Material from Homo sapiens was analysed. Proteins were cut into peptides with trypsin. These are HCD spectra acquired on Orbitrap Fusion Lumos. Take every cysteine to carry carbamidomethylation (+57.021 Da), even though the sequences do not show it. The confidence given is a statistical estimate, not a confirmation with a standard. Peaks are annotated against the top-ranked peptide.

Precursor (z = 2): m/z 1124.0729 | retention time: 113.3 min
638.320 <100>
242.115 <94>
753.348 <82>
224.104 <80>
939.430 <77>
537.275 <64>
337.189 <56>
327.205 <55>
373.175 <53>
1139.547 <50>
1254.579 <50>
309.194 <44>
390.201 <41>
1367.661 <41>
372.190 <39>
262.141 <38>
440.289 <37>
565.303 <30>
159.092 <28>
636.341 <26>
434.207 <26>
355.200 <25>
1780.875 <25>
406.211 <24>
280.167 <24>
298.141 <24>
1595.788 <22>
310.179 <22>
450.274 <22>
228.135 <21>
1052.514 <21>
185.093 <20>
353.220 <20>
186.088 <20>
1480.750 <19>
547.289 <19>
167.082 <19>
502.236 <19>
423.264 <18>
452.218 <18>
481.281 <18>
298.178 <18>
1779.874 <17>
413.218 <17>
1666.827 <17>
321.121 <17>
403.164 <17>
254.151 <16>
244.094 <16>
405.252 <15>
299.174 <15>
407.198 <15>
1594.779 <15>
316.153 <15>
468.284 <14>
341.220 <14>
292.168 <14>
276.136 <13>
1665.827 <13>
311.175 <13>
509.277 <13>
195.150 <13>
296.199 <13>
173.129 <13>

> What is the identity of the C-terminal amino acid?
K, lysine.

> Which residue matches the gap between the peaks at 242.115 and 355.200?
The peaks are 113.085 apart, matching leucine or isoleucine (L/I) with residue mass 113.084.

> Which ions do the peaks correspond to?
638.320 -> y5; 242.115 -> b3; 753.348 -> y6; 224.104 -> b3-H2O; 939.430 -> y7; 537.275 -> y4; 337.189 -> b4-H2O; 327.205 -> a4; 373.175 -> y3-NH3; 1139.547 -> y9; 1254.579 -> y10; 390.201 -> y3; 1367.661 -> y11; 372.190 -> y3-H2O; 262.141 -> y2; 440.289 -> a5; 565.303 -> b6-NH3; 159.092 -> imm W; 636.341 -> b7-NH3; 355.200 -> b4; 1780.875 -> y15 isotope; 280.167 -> internal PSL-H2O; 298.141 -> internal LDS-H2O; 1595.788 -> y13 isotope; 450.274 -> b5-H2O; 228.135 -> internal LN; 1052.514 -> y8; 185.093 -> internal PS; 186.088 -> internal NA; 1480.750 -> y12; 167.082 -> internal PS-H2O; 502.236 -> internal DSLW; 298.178 -> internal PSL; 1779.874 -> y15; 413.218 -> internal LNAN; 1666.827 -> y14 isotope; 403.164 -> internal WDT; 244.094 -> internal QN[Deamidated]; 299.174 -> internal LNA; 1594.779 -> y13; 316.153 -> internal LDS; 468.284 -> b5; 341.220 -> internal LLN; 276.136 -> internal FQ; 1665.827 -> y14

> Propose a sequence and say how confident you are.
1. GPSLLNANLLDSLWDTFQN[Deamidated]K (confidence 0.99)

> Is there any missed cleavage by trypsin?
Missed sites: 0.